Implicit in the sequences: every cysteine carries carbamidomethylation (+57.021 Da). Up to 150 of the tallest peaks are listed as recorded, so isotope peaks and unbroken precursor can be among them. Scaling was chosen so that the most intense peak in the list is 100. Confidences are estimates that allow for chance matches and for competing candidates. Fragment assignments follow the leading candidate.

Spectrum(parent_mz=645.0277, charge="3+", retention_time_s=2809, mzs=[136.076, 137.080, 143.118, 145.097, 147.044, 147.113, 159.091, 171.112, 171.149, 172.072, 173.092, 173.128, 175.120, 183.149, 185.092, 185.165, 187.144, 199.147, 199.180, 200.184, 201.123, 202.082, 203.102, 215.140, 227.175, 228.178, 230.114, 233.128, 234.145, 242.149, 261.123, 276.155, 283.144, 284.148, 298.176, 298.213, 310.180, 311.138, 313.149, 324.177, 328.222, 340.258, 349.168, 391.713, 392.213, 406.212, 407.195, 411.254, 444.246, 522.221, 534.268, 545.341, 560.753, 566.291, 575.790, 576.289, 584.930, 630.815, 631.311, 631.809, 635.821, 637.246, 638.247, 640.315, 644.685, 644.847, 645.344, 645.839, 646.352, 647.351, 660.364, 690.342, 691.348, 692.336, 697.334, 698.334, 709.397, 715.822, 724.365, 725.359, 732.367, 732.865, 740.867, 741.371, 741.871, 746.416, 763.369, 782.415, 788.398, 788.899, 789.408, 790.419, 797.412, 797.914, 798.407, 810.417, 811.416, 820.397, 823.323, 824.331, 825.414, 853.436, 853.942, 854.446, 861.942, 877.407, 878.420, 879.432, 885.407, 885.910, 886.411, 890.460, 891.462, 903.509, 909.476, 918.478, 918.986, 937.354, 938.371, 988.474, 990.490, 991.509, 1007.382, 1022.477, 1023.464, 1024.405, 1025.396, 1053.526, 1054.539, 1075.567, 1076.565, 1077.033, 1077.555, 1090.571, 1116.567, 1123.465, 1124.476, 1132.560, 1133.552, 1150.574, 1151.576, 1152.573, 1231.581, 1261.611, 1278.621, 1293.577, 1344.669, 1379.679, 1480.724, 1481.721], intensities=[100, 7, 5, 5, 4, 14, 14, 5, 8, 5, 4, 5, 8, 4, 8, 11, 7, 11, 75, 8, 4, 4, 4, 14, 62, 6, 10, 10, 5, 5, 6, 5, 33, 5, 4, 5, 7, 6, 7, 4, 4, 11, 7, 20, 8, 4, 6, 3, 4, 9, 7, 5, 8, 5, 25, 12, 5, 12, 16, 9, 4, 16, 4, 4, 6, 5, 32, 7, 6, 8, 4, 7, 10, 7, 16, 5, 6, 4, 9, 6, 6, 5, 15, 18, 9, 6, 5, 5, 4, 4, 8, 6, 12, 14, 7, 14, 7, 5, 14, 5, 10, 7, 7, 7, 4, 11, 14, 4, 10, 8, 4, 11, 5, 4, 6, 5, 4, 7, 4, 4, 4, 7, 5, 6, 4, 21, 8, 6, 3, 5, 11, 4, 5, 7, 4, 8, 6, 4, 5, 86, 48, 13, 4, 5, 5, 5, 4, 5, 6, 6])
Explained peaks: -
Possible identities: no reliable match
Neutral mass: 1932.061 Da

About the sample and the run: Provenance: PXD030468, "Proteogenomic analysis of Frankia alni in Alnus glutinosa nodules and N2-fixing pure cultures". Conditions of this sample: organism: Frankia alni; strain: ACN14a. The proteins were cleaved with trypsin. Instrument of acquisition: Q Exactive HF.